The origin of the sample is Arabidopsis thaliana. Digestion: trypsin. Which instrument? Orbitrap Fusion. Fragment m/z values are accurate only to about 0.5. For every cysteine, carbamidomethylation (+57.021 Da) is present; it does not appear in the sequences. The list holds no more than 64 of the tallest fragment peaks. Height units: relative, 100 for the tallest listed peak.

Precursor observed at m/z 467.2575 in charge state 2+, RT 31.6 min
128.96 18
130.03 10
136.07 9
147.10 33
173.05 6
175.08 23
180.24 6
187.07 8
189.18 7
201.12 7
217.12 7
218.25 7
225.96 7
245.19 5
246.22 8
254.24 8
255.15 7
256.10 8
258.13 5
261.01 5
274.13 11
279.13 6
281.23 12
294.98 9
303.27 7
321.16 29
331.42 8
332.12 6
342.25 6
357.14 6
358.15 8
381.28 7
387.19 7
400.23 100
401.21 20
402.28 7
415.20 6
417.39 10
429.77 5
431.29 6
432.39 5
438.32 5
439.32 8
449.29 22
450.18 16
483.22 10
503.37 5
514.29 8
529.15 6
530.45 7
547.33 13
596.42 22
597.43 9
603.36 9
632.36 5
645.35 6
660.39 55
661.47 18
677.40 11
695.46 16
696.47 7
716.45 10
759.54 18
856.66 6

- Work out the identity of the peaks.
  246.22 y2; 303.27 y3; 400.23 y4; 547.33 y5; 660.39 y6; 759.54 y7; 175.08 b2; 274.13 b3; 387.19 b4; 256.10 b3-H2O; 603.36 a6; 147.10 y1 or a2; 401.21 y4 isotope; 661.47 y6 isotope

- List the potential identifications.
  SSVLM[Oxidation]PGVK (99%)

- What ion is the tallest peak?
  For m/z 400.23, the assignment is y4: the last 4 residues (PGVK), charge 1+.